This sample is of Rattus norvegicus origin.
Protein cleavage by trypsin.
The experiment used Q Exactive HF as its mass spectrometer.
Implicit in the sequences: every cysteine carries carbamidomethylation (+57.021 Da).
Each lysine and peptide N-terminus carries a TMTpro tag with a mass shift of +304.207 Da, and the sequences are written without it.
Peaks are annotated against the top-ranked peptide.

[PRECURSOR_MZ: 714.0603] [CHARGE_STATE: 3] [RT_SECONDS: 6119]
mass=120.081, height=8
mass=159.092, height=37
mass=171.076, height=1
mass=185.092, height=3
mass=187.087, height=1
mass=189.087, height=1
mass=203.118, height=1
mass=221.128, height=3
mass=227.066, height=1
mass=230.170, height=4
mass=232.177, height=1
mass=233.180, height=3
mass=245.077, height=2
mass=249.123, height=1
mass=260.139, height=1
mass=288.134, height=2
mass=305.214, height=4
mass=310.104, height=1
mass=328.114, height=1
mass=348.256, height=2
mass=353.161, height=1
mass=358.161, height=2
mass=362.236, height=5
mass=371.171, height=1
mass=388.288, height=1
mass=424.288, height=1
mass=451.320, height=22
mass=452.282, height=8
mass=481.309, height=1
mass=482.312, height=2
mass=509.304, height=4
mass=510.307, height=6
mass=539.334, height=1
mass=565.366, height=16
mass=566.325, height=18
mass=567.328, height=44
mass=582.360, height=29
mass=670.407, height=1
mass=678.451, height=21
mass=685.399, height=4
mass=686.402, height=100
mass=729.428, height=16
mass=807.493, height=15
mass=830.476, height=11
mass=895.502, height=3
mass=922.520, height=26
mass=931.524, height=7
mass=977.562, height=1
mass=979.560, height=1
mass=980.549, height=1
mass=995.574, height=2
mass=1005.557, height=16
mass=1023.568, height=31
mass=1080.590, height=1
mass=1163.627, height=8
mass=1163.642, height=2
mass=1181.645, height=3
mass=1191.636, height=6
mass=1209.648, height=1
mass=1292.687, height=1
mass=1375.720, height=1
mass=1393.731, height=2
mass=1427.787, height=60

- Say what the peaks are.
  451.320,y1
582.360,y2
729.428,y3
830.476,y4
931.524,y5
452.282,b1
565.366,b2
678.451,b3
807.493,b4
922.520,b5
1023.568,b6
1209.648,b7
1005.557,b6-H2O
1191.636,b7-H2O
1292.687,b8-H2O
1393.731,b9-H2O
424.288,a1
995.574,a6
1181.645,a7
221.128,int TF-CO
227.066,int ED-H2O
245.077,int ED
249.123,int TF
260.139,int TW-CO
288.134,int TW
358.161,int LED
120.081,immonium F
159.092,immonium W
305.214,whole tag

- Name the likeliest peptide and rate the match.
  FLLEDTWTTFMK [very strong]

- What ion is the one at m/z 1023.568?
  The ion at m/z 1023.568 is b6, corresponding to the first 6 residues (FLLEDT), charge 1+.